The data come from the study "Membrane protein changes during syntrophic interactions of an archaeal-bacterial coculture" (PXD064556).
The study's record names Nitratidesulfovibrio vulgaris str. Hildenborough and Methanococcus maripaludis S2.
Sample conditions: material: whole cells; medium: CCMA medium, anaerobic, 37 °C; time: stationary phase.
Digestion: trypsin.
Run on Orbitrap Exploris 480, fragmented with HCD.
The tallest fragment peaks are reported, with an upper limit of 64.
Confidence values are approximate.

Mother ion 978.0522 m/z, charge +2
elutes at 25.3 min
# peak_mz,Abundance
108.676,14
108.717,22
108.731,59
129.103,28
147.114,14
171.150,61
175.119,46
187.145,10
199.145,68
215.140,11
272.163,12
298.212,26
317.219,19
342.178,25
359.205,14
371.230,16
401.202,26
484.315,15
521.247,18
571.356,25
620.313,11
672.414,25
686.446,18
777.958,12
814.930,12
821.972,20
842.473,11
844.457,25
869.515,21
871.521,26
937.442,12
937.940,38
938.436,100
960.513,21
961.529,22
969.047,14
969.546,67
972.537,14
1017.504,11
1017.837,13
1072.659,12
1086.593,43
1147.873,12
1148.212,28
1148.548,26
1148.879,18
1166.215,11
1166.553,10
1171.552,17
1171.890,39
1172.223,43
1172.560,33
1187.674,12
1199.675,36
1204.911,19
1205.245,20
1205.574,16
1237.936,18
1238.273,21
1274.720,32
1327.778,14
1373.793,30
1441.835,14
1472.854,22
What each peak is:
y_1 175.119
b_3 272.163
int(ILA) 298.212
b_4 401.202
y_6 672.414
y_14²⁺ 777.958
y_15²⁺ 842.473
y_8 844.457
b_8 869.515
p-H2O²⁺ 969.047
p-NH3²⁺ 969.546
y_9 972.537
y_10 1086.593
y_11 1199.675
y_12 1327.778
y_13 1441.835
Peptide: SALELNKINKGDILAAER
How sure: 0.99
Other candidates: -
Modified residues: none; Monoisotopic mass: 1954.0847 Da; Explained intensity: 26%; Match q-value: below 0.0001; Protein match: Phosphoenolpyruvate synthase (DVU_1833, Q72B07); Location: 485-502; Protein's organism: Nitratidesulfovibrio vulgaris